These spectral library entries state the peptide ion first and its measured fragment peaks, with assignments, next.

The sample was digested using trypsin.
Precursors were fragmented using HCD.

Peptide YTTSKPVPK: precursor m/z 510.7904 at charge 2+
Peak: 120.081 / 0.18
Peak: 127.188 / 0.09
Peak: 129.102 / 1.00 <y1-H2O>
Peak: 130.086 / 0.12 <y1-NH3>
Peak: 136.076 / 0.67 <Imm-Y>
Peak: 136.087 / 0.04
Peak: 147.113 / 0.22 <y1>
Peak: 159.112 / 0.04
Peak: 173.128 / 0.03
Peak: 175.119 / 0.03
Peak: 185.092 / 0.03 <TT-H2O internal>
Peak: 189.088 / 0.03 <TS internal>
Peak: 192.102 / 0.29
Peak: 197.130 / 0.03 <PV internal>
Peak: 203.101 / 0.04 <TT internal>
Peak: 216.133 / 0.05 <SK internal>
Peak: 219.114 / 0.04
Peak: 226.155 / 0.20 <y2-H2O>
Peak: 230.149 / 0.10
Peak: 237.123 / 0.41 <a2>
Peak: 244.166 / 0.57 <y2>
Peak: 247.107 / 0.09 <b2-H2O>
Peak: 262.120 / 0.03
Peak: 265.119 / 0.15 <b2>
Peak: 325.223 / 0.04 <y3-H2O>
Peak: 343.235 / 0.04 <y3>
Peak: 348.154 / 0.04 <b3-H2O>
Peak: 369.731 / 0.03 <y7-H2O++>
Peak: 378.735 / 0.14 <y7++>
Peak: 429.257 / 0.16 <y8++>
Peak: 440.289 / 0.19 <y4>
Peak: 453.730 / 0.03
Peak: 478.261 / 0.03
Peak: 478.762 / 0.15
Peak: 495.294 / 0.04
Peak: 501.779 / 0.11 <precursor-H2O++>
Peak: 502.275 / 0.06 <precursor-NH3++>
Peak: 502.760 / 0.10
Peak: 513.305 / 0.10
Peak: 535.290 / 0.04
Peak: 655.409 / 0.19 <y6>
Peak: 677.350 / 0.16
Peak: 756.462 / 0.52 <y7>
Peak: 759.405 / 0.04 <b7-H2O>
Peak: 760.427 / 0.12
Peak: 777.412 / 0.10 <b7>
Peak: 792.389 / 0.12
Peak: 820.424 / 0.05
Peak: 857.508 / 0.26 <y8>
Peak: 893.435 / 0.30
How sure: 99%

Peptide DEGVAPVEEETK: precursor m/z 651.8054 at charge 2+
Peak: 120.066 / 0.04
Peak: 120.081 / 0.16
Peak: 122.081 / 0.07
Peak: 127.197 / 0.12
Peak: 127.207 / 0.07
Peak: 129.102 / 0.41 <y1-H2O>
Peak: 130.051 / 0.05
Peak: 136.075 / 0.18
Peak: 138.055 / 0.08
Peak: 147.112 / 0.18 <y1>
Peak: 157.097 / 0.09 <GV internal>
Peak: 159.092 / 0.07
Peak: 173.091 / 0.04
Peak: 175.119 / 0.08
Peak: 181.061 / 0.06
Peak: 187.071 / 0.08 <EG internal>
Peak: 197.129 / 0.05 <PV internal>
Peak: 199.072 / 0.06
Peak: 199.803 / 0.08
Peak: 200.139 / 0.05
Peak: 201.087 / 0.05
Peak: 201.123 / 0.09
Peak: 216.097 / 0.06
Peak: 217.081 / 0.32 <a2>
Peak: 227.101 / 0.06
Peak: 228.135 / 0.08 <GVA internal>
Peak: 233.129 / 0.06
Peak: 235.107 / 0.05
Peak: 240.133 / 0.07
Peak: 245.076 / 0.57 <b2>
Peak: 261.127 / 0.07
Peak: 268.167 / 0.05 <VAP internal>
Peak: 276.101 / 0.22
Peak: 276.133 / 0.07
Peak: 284.088 / 0.06 <b3-H2O>
Peak: 286.140 / 0.05 <EGV internal>
Peak: 302.098 / 0.93 <b3>
Peak: 355.071 / 0.06
Peak: 355.160 / 0.06
Peak: 356.071 / 0.07
Peak: 359.028 / 0.25
Peak: 359.135 / 0.06
Peak: 373.172 / 0.33 <a4>
Peak: 374.170 / 0.07
Peak: 387.100 / 0.05
Peak: 401.167 / 0.17 <b4>
Peak: 416.205 / 0.07 <y7++>
Peak: 610.785 / 0.06
Peak: 634.323 / 0.05
Peak: 635.291 / 0.18 <y5>
Peak: 642.776 / 0.06
Peak: 734.351 / 0.05 <y6>
Peak: 831.243 / 0.06
Peak: 831.408 / 1.00 <y7>
Peak: 884.427 / 0.05 <y8-H2O>
Peak: 902.446 / 0.73 <y8>
Peak: 1001.521 / 0.05 <y9>
Peak: 1058.527 / 0.21 <y10>
How sure: 99%

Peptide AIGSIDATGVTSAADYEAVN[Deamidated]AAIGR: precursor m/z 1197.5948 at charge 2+
Peak: 157.133 / 0.10 <a2>
Peak: 175.119 / 0.08 <y1>
Peak: 185.128 / 0.09 <b2>
Peak: 204.086 / 0.06
Peak: 229.118 / 0.04 <ID internal>
Peak: 232.140 / 0.29 <y2>
Peak: 240.134 / 0.07 <IGS-H2O internal>
Peak: 242.149 / 0.05 <b3>
Peak: 258.144 / 0.05 <IGS internal>
Peak: 311.171 / 0.22 <b4-H2O>
Peak: 329.181 / 0.23 <b4>
Peak: 345.224 / 0.11 <y3>
Peak: 373.171 / 0.11 <GSID internal>
Peak: 396.260 / 0.05
Peak: 414.271 / 0.06
Peak: 416.262 / 0.23 <y4>
Peak: 424.257 / 0.09 <b5-H2O>
Peak: 426.197 / 0.09
Peak: 444.208 / 0.09
Peak: 487.298 / 0.95 <y5>
Peak: 497.233 / 0.12
Peak: 509.233 / 0.06
Peak: 515.245 / 0.08
Peak: 527.245 / 0.07
Peak: 539.283 / 0.09 <b6-H2O>
Peak: 545.254 / 0.05
Peak: 557.293 / 0.12 <b6>
Peak: 580.272 / 0.05
Peak: 585.297 / 0.04 <y6-NH3>
Peak: 598.280 / 0.13
Peak: 602.325 / 0.82 <y6>
Peak: 610.320 / 0.12 <b7-H2O>
Peak: 616.290 / 0.07
Peak: 628.329 / 0.08 <b7>
Peak: 655.309 / 0.04
Peak: 683.339 / 0.07
Peak: 701.393 / 0.23 <y7>
Peak: 711.366 / 0.13 <b8-H2O>
Peak: 729.374 / 0.07 <b8>
Peak: 750.369 / 0.04
Peak: 754.376 / 0.07
Peak: 768.390 / 0.11 <b9-H2O>
Peak: 772.429 / 0.33 <y8>
Peak: 786.402 / 0.06 <b9>
Peak: 849.438 / 0.04
Peak: 867.458 / 0.12 <b10-H2O>
Peak: 885.466 / 0.08 <b10>
Peak: 901.474 / 0.17 <y9>
Peak: 968.489 / 0.05
Peak: 986.502 / 0.04
Peak: 1064.535 / 0.37 <y10>
Peak: 1179.560 / 0.32 <y11>
Peak: 1250.598 / 0.43 <y12>
Peak: 1321.640 / 0.32 <y13>
Peak: 1408.669 / 0.48 <y14>
Peak: 1491.685 / 0.06
Peak: 1509.715 / 1.00 <y15>
Peak: 1608.780 / 0.16 <y16>
Peak: 1665.805 / 0.60 <y17>
Peak: 1766.853 / 0.35 <y18>
Peak: 1837.884 / 0.15 <y19>
Peak: 1838.853 / 0.05
Peak: 1952.917 / 0.21 <y20>
Peak: 1953.884 / 0.09
How sure: 99%